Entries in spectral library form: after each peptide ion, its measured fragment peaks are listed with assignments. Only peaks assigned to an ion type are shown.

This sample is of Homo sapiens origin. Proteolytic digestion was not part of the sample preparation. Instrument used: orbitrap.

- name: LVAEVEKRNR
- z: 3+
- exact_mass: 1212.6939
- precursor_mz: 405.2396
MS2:
84.045, 26 (E-18 immonium)
86.097, 158 (L/I immonium)
102.056, 22 (E immonium)
112.088, 20 (R-17 immonium)
173.092, 22 (internal AE-28)
175.120, 36 (y1)
185.165, 178 (a2)
201.087, 23 (internal AE)
213.160, 33 (b2)
392.727, 11 (y6-17^2)
492.275, 23 (y8-18^2)
573.359, 53 (y4)
801.471, 77 (y6)
930.515, 61 (y7)
984.525, 102 (y8-17)
1001.550, 1000 (y8)
1083.588, 94 (y9-17)
1100.620, 285 (y9)
Conf.: 0.99

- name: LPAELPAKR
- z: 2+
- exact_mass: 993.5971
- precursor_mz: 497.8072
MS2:
70.066, 193 (P immonium)
84.081, 20 (K-17 immonium)
86.097, 111 (L/I immonium)
141.102, 43 (internal PA-28)
169.097, 73 (internal PA)
175.119, 75 (y1)
183.150, 65 (a2)
200.140, 19 (internal AK)
211.144, 54 (b2)
282.181, 16 (b3)
298.140, 89 (internal PAE)
383.230, 25 (a4)
411.224, 90 (b4)
471.305, 242 (y4)
584.388, 121 (y5)
713.431, 170 (y6)
784.470, 372 (y7)
863.508, 25 (y8-18)
881.523, 1000 (y8)
994.606, 218 (p)
Conf.: 0.99

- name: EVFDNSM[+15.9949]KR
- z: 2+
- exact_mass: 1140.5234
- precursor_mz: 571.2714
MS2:
84.081, 41 (K-17 immonium)
102.055, 51 (a1)
120.081, 413 (F immonium)
175.120, 169 (y1)
201.124, 685 (a2)
211.108, 91 (b2-18)
229.119, 275 (b2)
263.104, 73 (internal FD)
303.213, 32 (y2)
326.168, 65 (y5^2)
448.702, 38 (y7-17^2)
473.282, 47 (y4-64)
537.282, 81 (y4)
587.329, 131 (y5-64)
651.326, 182 (y5)
702.353, 182 (y6-64)
749.322, 56 (y6-17)
766.350, 366 (y6)
849.422, 614 (y7-64)
913.423, 1000 (y7)
1012.484, 66 (y8)
Conf.: 0.99

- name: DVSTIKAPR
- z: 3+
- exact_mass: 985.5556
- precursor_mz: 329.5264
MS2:
70.066, 272 (P immonium)
84.081, 66 (K-17 immonium)
86.097, 376 (L/I immonium)
88.040, 131 (a1)
161.092, 86 (internal ST-28)
169.097, 68 (internal AP)
175.119, 108 (y1)
187.108, 1000 (a2)
189.088, 111 (internal ST)
215.103, 70 (b2)
227.642, 53 (y4-17^2)
236.156, 81 (y4^2)
272.172, 172 (y2)
343.210, 454 (y3)
471.304, 678 (y4)
584.389, 474 (y5)
754.459, 74 (y7-18)
772.468, 850 (y7)
Conf.: 0.99

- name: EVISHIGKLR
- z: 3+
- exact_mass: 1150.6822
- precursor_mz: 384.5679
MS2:
84.046, 50 (E-18 immonium)
86.097, 545 (L/I immonium)
102.055, 28 (a1)
110.072, 84 (H immonium)
175.119, 75 (y1)
197.103, 29 (internal SH-28)
201.124, 143 (a2)
211.108, 43 (b2-18)
223.155, 39 (internal HI-28)
225.099, 247 (internal SH)
251.149, 31 (internal HI)
288.201, 29 (y2)
308.530, 47 (y8^3)
320.172, 42 (internal ISH-18)
338.182, 123 (internal ISH)
416.297, 17 (y3)
456.292, 15 (y4-17)
473.320, 386 (y4)
586.404, 435 (y5)
723.464, 535 (y6)
810.491, 1000 (y7)
905.574, 65 (y8-18)
923.579, 408 (y8)
Conf.: 0.99